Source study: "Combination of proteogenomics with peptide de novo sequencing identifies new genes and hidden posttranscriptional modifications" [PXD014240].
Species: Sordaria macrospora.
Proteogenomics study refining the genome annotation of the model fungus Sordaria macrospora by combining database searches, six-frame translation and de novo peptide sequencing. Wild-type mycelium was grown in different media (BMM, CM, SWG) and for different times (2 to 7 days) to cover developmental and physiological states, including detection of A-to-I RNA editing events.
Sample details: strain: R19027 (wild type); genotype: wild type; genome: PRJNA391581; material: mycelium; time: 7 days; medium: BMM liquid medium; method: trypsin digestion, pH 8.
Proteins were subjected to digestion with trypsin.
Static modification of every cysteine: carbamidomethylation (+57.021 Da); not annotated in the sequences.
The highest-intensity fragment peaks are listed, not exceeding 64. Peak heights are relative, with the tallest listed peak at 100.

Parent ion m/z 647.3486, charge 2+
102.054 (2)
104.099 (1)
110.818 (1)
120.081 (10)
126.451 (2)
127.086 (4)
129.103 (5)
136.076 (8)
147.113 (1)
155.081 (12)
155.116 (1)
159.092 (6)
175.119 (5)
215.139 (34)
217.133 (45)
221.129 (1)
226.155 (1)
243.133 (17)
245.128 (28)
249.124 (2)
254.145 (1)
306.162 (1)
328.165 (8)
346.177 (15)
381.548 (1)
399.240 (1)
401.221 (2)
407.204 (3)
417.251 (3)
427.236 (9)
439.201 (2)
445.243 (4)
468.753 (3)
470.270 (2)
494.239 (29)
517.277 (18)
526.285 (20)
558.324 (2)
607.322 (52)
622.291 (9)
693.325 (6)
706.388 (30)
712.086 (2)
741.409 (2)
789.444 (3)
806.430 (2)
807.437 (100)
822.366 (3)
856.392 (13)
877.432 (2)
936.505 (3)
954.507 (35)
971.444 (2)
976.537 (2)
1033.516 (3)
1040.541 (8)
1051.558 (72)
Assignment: LEPFTVISTMR 99%
Modifications: none
Molecular formula: C58H96N14O17S
Monoisotopic mass: 1292.6799 Da
Matched intensity: 81%
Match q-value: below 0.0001
Protein match: D-3-phosphoglycerate dehydrogenase (SMACR_01573, A0A8S9A2F5)
Residues: 80-90
Residues the ladder does not order: L1-E2
Marked peaks: 175.119 y1, 306.162 y2, 407.204 y3, 494.239 y4, 607.322 y5, 706.388 y6, 807.437 y7, 954.507 y8, 1051.558 y9, 526.285 y9^2, 243.133 b2, 468.753 y8-H2O^2, 517.277 y9-H2O^2, 215.139 a2, 217.133 int(PF-CO), 221.129 int(FT-CO), 245.128 int(PF), 249.124 int(FT), 328.165 int(PFT-H2O), 346.177 int(PFT), 445.243 int(PFTV), 558.324 int(PFTVI), 102.054 immonium E, 120.081 immonium F